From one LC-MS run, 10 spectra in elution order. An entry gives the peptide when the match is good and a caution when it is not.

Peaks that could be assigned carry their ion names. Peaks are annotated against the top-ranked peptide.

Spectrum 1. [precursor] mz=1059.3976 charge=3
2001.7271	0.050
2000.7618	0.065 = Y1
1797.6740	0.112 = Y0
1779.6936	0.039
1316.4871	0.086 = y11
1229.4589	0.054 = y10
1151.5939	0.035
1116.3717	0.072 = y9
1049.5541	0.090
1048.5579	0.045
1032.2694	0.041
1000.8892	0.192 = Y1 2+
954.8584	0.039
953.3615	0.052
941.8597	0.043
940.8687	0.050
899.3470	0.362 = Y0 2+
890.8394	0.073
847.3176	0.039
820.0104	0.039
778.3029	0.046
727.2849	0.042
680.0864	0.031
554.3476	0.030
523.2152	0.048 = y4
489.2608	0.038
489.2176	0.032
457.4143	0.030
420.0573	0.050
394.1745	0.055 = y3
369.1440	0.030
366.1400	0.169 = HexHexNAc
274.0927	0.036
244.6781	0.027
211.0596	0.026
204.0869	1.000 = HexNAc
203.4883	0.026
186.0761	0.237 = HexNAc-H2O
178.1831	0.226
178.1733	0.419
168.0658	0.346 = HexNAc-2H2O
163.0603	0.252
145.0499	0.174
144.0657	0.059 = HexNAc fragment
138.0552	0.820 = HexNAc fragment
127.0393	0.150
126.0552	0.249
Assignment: N(+1378.48)ETHSIC(+57.02)SAC(+57.02)DESC(+57.02)K, 90%

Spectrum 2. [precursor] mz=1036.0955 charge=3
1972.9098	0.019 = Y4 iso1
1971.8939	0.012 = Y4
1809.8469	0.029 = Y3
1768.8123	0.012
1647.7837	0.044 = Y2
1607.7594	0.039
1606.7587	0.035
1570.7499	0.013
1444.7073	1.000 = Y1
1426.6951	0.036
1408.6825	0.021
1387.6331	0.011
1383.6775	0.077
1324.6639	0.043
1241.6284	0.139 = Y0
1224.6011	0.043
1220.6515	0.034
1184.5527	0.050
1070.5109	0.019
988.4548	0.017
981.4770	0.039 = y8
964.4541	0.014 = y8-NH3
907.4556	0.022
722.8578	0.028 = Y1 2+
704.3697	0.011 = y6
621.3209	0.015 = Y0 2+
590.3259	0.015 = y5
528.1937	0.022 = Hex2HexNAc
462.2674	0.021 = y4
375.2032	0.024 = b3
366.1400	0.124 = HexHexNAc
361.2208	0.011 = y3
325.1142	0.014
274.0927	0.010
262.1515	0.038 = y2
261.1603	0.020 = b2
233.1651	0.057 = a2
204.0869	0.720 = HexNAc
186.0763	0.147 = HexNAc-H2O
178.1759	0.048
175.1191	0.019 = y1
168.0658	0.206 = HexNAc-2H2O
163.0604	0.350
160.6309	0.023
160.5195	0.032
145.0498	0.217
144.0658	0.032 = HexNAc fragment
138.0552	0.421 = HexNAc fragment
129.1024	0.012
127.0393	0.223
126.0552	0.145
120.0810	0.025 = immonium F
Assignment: FINYN(+1864.63)QTVSR, 90%

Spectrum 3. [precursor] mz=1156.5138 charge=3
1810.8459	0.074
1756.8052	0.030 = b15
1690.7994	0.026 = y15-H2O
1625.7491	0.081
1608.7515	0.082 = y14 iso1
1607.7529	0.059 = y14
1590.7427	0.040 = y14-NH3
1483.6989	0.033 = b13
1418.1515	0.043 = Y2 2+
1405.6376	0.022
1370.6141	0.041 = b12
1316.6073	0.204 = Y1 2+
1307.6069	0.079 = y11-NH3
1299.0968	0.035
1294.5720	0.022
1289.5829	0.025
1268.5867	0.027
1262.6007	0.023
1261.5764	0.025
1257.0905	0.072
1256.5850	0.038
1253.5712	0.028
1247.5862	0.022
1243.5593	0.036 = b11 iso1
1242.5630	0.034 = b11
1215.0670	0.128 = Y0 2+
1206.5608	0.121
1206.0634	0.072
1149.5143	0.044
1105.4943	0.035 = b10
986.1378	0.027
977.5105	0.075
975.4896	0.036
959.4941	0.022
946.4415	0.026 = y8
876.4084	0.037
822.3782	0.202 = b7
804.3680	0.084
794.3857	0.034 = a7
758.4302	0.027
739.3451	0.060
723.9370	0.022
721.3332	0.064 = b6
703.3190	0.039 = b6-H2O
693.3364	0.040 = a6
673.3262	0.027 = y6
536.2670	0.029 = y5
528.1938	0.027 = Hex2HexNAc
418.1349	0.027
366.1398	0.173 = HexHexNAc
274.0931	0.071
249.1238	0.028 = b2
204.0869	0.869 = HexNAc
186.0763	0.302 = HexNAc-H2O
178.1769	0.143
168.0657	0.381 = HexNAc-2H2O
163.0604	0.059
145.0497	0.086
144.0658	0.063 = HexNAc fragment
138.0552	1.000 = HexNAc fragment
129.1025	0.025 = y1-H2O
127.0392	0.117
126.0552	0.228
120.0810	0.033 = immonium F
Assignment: FTFTSHTPGEHQIC(+57.02)LHSNSTK, glycosylated (about 1038 Da of glycan, composition uncertain), 90%

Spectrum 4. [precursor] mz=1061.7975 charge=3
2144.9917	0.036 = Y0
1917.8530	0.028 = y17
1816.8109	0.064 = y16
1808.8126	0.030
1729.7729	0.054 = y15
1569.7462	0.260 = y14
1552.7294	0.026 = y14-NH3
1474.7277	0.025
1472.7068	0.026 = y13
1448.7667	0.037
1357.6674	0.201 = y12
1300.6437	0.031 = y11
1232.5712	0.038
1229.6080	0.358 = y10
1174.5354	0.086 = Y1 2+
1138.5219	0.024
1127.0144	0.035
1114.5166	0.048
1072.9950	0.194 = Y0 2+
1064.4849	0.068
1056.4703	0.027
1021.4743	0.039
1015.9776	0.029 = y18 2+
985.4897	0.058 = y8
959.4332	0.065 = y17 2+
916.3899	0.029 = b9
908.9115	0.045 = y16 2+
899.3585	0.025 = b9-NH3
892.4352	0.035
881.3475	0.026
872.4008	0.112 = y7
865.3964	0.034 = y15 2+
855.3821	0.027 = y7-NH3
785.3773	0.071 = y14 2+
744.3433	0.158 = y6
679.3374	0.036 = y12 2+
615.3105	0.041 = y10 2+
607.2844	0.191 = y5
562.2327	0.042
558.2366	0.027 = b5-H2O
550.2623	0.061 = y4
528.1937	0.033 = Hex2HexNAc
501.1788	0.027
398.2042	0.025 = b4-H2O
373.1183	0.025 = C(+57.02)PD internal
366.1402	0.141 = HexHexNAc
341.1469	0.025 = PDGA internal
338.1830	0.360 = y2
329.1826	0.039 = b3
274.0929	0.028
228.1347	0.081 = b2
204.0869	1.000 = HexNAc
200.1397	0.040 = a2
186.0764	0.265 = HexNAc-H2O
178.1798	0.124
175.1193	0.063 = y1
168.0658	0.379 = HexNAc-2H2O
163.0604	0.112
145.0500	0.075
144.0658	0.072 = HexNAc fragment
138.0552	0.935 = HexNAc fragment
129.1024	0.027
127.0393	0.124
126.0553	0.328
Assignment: NLTSC(+57.02)PDGAPFIQHGPDYR, glycosylated (about 1038 Da of glycan, composition uncertain), 90%

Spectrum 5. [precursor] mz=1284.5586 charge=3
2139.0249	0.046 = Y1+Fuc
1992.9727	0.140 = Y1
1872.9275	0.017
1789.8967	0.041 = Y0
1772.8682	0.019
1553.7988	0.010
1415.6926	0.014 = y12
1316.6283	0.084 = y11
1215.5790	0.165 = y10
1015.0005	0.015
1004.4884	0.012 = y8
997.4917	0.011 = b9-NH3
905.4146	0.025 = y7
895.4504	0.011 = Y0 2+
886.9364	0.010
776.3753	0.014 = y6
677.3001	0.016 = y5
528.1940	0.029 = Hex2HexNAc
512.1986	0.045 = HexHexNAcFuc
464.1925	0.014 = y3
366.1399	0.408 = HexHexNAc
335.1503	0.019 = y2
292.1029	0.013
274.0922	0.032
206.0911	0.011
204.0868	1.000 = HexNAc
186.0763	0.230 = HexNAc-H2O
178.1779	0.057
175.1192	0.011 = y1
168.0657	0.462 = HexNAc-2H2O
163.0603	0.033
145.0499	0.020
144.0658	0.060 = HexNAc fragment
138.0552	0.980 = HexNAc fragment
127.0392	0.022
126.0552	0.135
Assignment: FLNVTPNVEVNVEC(+57.02)R carrying about 2061 Da of N-glycan of unsettled composition, taking the precursor as the M+1 isotope peak, 90%

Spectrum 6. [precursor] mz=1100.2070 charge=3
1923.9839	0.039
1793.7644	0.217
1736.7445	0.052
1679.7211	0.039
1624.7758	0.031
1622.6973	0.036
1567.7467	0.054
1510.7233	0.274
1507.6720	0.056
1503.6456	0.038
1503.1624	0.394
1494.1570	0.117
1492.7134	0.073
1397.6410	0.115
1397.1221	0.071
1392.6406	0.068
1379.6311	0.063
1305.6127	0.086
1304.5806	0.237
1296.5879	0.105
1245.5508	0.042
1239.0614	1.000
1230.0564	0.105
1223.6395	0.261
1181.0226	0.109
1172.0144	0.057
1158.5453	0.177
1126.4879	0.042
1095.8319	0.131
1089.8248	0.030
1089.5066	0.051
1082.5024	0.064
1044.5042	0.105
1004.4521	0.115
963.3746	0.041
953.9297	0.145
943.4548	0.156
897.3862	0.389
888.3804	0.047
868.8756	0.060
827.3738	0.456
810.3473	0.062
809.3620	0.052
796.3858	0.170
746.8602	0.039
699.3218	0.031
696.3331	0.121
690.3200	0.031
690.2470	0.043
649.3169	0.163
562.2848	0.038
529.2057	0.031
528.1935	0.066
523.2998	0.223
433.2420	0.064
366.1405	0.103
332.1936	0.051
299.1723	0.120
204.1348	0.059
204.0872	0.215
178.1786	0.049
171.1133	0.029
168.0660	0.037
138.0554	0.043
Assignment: no confident match

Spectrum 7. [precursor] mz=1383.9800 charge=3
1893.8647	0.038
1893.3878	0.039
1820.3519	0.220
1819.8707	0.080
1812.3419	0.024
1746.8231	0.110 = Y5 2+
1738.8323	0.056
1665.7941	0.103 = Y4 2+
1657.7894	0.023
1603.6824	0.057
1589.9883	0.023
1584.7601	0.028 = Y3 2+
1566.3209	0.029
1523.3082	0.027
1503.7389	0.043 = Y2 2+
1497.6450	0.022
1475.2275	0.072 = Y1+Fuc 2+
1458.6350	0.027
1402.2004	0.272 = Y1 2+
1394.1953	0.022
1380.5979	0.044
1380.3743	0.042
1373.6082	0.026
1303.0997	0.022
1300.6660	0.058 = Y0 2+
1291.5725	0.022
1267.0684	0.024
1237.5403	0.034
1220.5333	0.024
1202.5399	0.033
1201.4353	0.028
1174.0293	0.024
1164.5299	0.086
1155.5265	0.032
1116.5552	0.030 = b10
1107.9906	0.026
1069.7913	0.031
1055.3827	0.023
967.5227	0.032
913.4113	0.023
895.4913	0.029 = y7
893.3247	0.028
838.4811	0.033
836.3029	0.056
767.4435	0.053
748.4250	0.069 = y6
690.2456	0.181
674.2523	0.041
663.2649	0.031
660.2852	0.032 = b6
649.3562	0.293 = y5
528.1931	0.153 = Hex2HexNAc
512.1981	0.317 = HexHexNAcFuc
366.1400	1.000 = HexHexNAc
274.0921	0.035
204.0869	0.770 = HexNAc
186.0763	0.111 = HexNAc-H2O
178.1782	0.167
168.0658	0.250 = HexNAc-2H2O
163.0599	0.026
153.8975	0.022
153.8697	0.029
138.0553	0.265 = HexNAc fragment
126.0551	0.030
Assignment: EQTVSDPFLVVSNTSTFVPYEIK with an N-glycan of about 1550 Da, composition not settled, 90%

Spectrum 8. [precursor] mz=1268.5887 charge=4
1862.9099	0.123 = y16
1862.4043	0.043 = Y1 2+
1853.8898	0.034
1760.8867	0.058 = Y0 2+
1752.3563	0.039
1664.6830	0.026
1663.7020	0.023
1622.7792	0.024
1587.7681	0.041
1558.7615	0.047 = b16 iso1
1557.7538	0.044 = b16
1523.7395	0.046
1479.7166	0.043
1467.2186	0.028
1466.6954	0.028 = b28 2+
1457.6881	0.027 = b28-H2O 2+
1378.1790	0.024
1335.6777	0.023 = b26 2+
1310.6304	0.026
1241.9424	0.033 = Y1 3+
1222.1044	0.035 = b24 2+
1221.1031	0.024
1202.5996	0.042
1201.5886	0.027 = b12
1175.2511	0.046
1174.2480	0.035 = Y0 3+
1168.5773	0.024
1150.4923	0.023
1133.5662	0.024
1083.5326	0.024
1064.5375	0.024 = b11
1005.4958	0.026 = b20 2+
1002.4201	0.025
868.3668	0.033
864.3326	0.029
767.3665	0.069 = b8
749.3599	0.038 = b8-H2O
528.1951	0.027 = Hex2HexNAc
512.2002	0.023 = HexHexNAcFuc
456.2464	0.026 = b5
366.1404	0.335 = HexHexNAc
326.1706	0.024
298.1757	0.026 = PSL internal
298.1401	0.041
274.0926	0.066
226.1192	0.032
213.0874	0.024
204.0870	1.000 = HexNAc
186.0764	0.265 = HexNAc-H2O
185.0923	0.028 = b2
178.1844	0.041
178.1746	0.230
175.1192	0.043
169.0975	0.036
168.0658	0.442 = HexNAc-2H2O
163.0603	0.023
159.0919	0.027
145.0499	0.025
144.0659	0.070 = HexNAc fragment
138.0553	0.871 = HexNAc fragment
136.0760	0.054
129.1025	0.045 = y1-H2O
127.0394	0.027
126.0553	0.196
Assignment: SPSLASSHPSLHGALDTLTHATNFLNMMLQSNK with an N-glycan of about 1550 Da, composition not settled, taking the precursor as the M+1 isotope peak, 90%

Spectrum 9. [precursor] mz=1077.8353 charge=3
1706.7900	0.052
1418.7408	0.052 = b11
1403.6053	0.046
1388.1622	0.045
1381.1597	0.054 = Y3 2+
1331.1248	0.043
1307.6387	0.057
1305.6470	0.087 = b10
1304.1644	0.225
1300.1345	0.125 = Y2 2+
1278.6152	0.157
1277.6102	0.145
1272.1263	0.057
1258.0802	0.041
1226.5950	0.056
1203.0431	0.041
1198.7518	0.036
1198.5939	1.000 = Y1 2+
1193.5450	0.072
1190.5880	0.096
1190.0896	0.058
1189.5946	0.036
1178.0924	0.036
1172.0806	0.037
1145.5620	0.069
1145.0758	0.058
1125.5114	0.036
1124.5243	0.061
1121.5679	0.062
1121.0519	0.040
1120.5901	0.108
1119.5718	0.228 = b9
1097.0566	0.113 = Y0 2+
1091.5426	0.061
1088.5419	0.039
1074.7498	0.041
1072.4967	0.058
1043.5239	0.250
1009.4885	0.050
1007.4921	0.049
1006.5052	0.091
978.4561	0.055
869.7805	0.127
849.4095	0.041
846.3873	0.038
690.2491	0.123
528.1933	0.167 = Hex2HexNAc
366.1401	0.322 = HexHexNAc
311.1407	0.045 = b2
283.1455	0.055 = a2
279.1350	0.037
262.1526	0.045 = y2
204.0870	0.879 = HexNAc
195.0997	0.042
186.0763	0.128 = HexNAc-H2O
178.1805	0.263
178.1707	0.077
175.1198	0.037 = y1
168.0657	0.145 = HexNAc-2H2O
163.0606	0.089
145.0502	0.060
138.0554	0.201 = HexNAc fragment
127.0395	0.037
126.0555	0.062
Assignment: FYPEDLQLIWLENGNVSR carrying about 1038 Da of N-glycan of unsettled composition, 90%

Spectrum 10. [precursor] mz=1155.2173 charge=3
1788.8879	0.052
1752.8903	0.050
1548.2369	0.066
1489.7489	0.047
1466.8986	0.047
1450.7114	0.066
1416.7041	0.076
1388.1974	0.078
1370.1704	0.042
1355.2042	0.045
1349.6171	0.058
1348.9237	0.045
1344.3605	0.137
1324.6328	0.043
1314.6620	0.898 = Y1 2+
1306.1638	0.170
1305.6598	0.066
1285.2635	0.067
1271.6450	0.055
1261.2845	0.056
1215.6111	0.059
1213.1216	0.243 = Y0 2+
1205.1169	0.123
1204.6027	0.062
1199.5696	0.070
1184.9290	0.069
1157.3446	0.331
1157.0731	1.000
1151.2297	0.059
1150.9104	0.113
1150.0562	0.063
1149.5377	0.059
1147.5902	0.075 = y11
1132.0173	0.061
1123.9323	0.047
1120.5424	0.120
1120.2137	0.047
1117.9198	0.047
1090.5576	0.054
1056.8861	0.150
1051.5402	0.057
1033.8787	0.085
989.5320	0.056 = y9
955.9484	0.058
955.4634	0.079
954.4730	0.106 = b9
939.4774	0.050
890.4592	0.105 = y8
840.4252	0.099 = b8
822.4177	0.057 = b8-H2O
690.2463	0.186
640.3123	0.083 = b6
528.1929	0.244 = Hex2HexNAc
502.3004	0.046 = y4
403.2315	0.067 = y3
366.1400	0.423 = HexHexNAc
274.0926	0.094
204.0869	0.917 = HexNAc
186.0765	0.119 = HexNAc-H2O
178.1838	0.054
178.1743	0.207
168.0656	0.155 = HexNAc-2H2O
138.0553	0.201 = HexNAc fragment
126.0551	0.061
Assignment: DPAGWLSINPINGTVDTTAVLDR carrying about 1038 Da of N-glycan of unsettled composition, 90%

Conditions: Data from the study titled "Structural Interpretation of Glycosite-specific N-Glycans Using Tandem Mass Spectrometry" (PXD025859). Proteins reduced (DTT), alkylated (iodoacetamide), trypsin digested twice, desalted on C18/HLB; intact glycopeptides enriched by Oasis MAX and/or ZIC-HILIC in different orders; some treated with exoglycosidases; LC-MS/MS on Orbitrap Fusion Lumos with stepped collision energy. Recorded for this sample: organism: Mus musculus; material: brain; treatment: hexosaminidase. The protein sample was treated with trypsin for digestion. Fragmentation was carried out by HCD, with Orbitrap Fusion Lumos as the instrument.